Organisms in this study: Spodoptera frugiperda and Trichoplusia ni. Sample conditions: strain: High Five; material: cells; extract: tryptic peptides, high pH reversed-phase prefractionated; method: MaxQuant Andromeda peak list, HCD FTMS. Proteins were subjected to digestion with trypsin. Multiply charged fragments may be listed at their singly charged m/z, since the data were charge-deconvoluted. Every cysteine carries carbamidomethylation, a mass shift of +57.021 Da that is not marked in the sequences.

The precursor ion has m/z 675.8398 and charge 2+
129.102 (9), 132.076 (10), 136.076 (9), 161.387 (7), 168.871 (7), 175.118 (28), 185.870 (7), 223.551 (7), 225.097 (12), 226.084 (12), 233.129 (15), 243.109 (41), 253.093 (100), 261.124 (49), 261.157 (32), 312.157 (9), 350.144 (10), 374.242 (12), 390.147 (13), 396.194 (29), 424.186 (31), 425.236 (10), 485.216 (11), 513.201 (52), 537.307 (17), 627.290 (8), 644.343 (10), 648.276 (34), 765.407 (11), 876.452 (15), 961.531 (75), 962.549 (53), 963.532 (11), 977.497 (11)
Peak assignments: 261.157 [y3], 374.242 [y4], 537.307 [y5], 961.531 [y9], 243.109 [b2], 390.147 [b3], 129.102 [y1-H2O], 225.097 [b2-H2O], 226.084 [b2-NH3], 312.157 [int. PVD], 136.076 [imm. Y]
Rank 1: NQM(+15.99)PVDIYIGGK
Conf.: 0.99
Not ruled out: n/a
Mods: oxidation on M3
Molecular formula: C59H95N15O19S
Calculated mass: 1349.6649 Da
Precursor mass error: +0.1 ppm
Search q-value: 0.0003
Protein match: leucine--tRNA ligase (LOC113496341, A0A7E5VSN7)
Neutral mass: 1349.665 Da